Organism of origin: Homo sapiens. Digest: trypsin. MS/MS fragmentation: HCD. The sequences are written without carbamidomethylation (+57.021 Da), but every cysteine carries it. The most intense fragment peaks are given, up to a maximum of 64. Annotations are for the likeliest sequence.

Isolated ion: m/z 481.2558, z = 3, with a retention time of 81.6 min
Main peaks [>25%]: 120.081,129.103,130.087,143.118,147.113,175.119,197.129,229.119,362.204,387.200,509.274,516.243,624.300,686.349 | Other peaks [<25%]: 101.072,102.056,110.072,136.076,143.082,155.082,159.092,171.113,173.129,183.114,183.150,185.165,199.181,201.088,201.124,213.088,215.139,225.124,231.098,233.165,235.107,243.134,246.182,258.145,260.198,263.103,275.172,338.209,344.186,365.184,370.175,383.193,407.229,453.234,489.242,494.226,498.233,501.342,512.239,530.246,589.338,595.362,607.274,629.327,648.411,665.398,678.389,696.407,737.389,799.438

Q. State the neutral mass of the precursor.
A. The neutral mass is 1440.746 Da, from (m/z − 1.00728) × 3.

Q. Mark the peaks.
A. 175.119 [y1 +R] | 387.200 [y3 +PD] | 516.243 [y4 +E] | 629.327 [y5 +I] | 686.349 [y6 +G] | 799.438 [y7 +L] | 201.088 [b2 +EA] | 530.246 [b5 +VTE] | 370.175 [y3-NH3] | 498.233 [y4-H2O] | 383.193 [b4-H2O] | 512.239 [b5-H2O] | 102.056 [a1] | 344.186 [internal TEI]

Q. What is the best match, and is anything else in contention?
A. EAVTEILGIEPDR
Confidence: very high
Probably mixed in: IERPVTVFLQLK, charge 3, m/z 481.63; its peaks: 147.113 [y1] | 243.134 [b2] | 260.198 [y2] | 501.342 [y4] | 595.362 [b5] | 648.411 [y5] | 696.407 [b6]